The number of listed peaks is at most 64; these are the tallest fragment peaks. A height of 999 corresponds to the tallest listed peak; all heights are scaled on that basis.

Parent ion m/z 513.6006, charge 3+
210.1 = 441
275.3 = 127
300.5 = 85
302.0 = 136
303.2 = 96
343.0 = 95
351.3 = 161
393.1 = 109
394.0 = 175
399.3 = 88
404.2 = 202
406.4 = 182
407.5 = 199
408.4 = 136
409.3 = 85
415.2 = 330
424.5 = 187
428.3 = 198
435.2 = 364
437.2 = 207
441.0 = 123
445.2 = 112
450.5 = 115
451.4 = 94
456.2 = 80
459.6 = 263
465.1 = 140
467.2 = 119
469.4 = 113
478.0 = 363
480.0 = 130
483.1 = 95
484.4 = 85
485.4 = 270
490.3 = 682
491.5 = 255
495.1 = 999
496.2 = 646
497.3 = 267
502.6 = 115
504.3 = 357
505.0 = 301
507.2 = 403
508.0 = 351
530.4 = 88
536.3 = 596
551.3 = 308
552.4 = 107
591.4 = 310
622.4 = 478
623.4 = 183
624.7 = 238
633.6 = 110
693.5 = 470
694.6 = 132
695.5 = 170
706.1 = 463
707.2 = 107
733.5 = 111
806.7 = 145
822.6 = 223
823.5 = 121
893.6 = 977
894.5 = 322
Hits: {"KPLPDHVS[+79.9663]IVEPK": 0.35}
Peak identities:
210.1 = 441 [?]
275.3 = 127 [?]
300.5 = 85 [?]
302.0 = 136 [?]
303.2 = 96 [?]
343.0 = 95 [?]
351.3 = 161 [?]
393.1 = 109 [?]
394.0 = 175 [?]
399.3 = 88 [?]
404.2 = 202 [?]
406.4 = 182 [?]
407.5 = 199 [?]
408.4 = 136 [?]
409.3 = 85 [?]
415.2 = 330 [?]
424.5 = 187 [?]
428.3 = 198 [?]
435.2 = 364 [?]
437.2 = 207 [?]
441.0 = 123 [?]
445.2 = 112 [?]
450.5 = 115 [?]
451.4 = 94 [?]
456.2 = 80 [?]
459.6 = 263 [?]
465.1 = 140 [?]
467.2 = 119 [?]
469.4 = 113 [?]
478.0 = 363 [b8++]
480.0 = 130 [?]
483.1 = 95 [?]
484.4 = 85 [?]
485.4 = 270 [b9-H3PO4++]
490.3 = 682 [?]
491.5 = 255 [?]
495.1 = 999 [y8++]
496.2 = 646 [?]
497.3 = 267 [?]
502.6 = 115 [?]
504.3 = 357 [?]
505.0 = 301 [?]
507.2 = 403 [?]
508.0 = 351 [?]
530.4 = 88 [?]
536.3 = 596 [?]
551.3 = 308 [b5+]
552.4 = 107 [?]
591.4 = 310 [?]
622.4 = 478 [?]
623.4 = 183 [?]
624.7 = 238 [?]
633.6 = 110 [?]
693.5 = 470 [?]
694.6 = 132 [?]
695.5 = 170 [?]
706.1 = 463 [y12++]
707.2 = 107 [?]
733.5 = 111 [?]
806.7 = 145 [?]
822.6 = 223 [?]
823.5 = 121 [?]
893.6 = 977 [?]
894.5 = 322 [?]

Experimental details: Source species: Homo sapiens. The study asks how CTCF promotes homologous recombination repair of DNA double-strand breaks through DNA end resection. SFB-tagged CTCF was tandem affinity-purified from 293T cells with or without gamma-irradiation, and the co-purified interactome was identified by LC-MS/MS. Recorded for this sample: strain: HEK293T; material: cells; genotype: transient expression of SFB-tagged CTCF; treatment: untreated; dose: 0 Gy; extract: SFB tandem affinity pull-down (streptavidin, S-protein), in-gel trypsin digest. Enzyme used for proteolysis: trypsin. Instrument and fragmentation method: Orbitrap Fusion Lumos, CID. Low-resolution MS/MS; allow 0.5 m/z on fragment masses.